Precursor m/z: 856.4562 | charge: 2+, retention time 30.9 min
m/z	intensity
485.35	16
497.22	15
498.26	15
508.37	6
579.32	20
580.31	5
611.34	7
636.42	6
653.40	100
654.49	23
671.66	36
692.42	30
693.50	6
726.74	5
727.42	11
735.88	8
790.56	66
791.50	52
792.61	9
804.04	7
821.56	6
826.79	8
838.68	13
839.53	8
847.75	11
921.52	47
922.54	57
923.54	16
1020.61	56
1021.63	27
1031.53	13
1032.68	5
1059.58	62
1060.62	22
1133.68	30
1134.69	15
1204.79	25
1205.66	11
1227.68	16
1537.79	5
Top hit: LQEHAIVMHPAPVNR
ID confidence: confident
Other possibilities: n/a
PTMs: none
Calculated mass: 1710.8988 Da
Cleavages seen: 10 of 14
Protein match: Aspartate carbamoyltransferase catalytic subunit (pyrB, A6QGA1)
Taxon: Staphylococcus aureus
Stretches of unproven order: L1-Q2, P10-A11, P12-N14
Marked peaks:
- y4, 485.35
- b4, 508.37
- b5, 579.32
- b5 isotope, 580.31
- y6-NH3, 636.42
- y6, 653.40
- y6 isotope, 654.49
- y12++, 671.66
- b6, 692.42
- b6 isotope, 693.50
- y13++, 735.88
- y7, 790.56
- p-H2O++, 847.75
- y8, 921.52
- b8, 922.54
- b8 isotope, 923.54
- y9, 1020.61
- y9 isotope, 1021.63
- a9, 1031.53
- b9, 1059.58
- b9 isotope, 1060.62
- y10, 1133.68
- y10 isotope, 1134.69
- y11, 1204.79
- y11 isotope, 1205.66
- b11, 1227.68
- b14, 1537.79

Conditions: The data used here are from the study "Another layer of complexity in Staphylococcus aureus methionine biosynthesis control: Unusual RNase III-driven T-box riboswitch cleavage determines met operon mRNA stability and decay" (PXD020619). Organism(s): Staphylococcus aureus subsp. aureus str. Newman. Sample details: strain: Newman; material: cells; medium: chemically defined medium without methionine; treatment: methionine addition after methionine deprivation; dose: 10 mM methionine; time: 240 min after methionine addition; method: Orbitrap Elite, label-free. Digested with trypsin. These are CID spectra. Fragment masses are of low resolution, good to about 0.5 m/z.